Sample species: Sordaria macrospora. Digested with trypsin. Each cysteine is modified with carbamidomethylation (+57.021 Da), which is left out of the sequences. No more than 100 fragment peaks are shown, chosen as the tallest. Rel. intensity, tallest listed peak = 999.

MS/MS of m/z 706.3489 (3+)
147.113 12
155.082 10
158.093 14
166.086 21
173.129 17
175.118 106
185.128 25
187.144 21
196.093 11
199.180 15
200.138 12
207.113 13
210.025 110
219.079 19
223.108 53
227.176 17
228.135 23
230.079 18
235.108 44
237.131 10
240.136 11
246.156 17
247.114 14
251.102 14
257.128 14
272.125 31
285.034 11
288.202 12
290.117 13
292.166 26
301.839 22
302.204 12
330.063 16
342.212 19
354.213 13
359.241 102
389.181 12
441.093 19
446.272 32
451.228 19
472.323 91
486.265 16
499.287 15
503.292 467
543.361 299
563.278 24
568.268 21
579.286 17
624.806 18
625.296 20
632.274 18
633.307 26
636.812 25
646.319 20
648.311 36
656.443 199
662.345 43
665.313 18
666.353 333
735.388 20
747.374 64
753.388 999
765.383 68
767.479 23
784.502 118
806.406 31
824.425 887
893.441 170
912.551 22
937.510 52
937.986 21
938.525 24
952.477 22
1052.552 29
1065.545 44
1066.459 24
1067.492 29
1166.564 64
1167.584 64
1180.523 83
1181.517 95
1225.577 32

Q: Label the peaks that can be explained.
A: 175.118 (y1+), 246.156 (y2+), 359.241 (y3+), 446.272 (y4+), 503.292 (y5+), 666.353 (y6+), 753.388 (y7+), 824.425 (y8+), 937.510 (y9+), 1166.564 (y11+), 292.166 (b2+), 563.278 (b5+), 662.345 (b6+), 1180.523 (b11+), 158.093 (y1-NH3+), 342.212 (y3-NH3+), 486.265 (y5-NH3+), 735.388 (y7-H2O+), 806.406 (y8-H2O+), 646.319 (y13-NH3++), 389.181 (b3-H2O+), 185.128 (int LA), 200.138 (int NL-CO), 219.079 (int M[Oxidation]A), 223.108 (int SY-CO), 228.135 (int NL), 251.102 (int SY), 272.125 (int DGV), 290.117 (int M[Oxidation]AA), 1181.517 (b11+ M+1)

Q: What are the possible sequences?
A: YKDGVVM[Oxidation]AADNLASYGSLAR
Confidence in the match: 99%

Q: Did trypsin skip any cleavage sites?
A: missed=1; after K2.